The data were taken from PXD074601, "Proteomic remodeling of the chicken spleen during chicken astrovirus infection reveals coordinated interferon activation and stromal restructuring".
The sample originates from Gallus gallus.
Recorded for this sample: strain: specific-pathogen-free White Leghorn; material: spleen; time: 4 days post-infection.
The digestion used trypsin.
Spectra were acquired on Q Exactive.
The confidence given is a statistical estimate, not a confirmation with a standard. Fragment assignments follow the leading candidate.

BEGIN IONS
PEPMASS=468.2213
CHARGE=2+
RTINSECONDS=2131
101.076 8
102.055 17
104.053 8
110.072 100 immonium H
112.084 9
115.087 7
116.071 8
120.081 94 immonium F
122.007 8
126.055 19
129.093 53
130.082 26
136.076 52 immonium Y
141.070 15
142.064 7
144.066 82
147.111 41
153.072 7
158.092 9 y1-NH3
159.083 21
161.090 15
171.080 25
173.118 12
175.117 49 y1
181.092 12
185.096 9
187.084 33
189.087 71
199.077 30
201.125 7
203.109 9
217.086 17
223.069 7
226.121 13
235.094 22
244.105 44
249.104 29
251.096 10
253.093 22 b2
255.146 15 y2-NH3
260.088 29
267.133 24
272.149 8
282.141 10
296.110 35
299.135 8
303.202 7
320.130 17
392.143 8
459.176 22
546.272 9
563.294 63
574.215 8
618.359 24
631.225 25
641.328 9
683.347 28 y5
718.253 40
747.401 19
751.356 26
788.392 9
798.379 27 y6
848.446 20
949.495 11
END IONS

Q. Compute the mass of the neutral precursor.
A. Taking the proton mass 1.00728 off the m/z and then multiplying by 2 gives 934.428 Da.

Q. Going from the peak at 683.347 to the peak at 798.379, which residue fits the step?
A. The residue matching the gap of 115.032 is aspartate (D), residue mass 115.027.

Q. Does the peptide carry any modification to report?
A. No, none.

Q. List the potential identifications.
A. HDYFTPR [90%]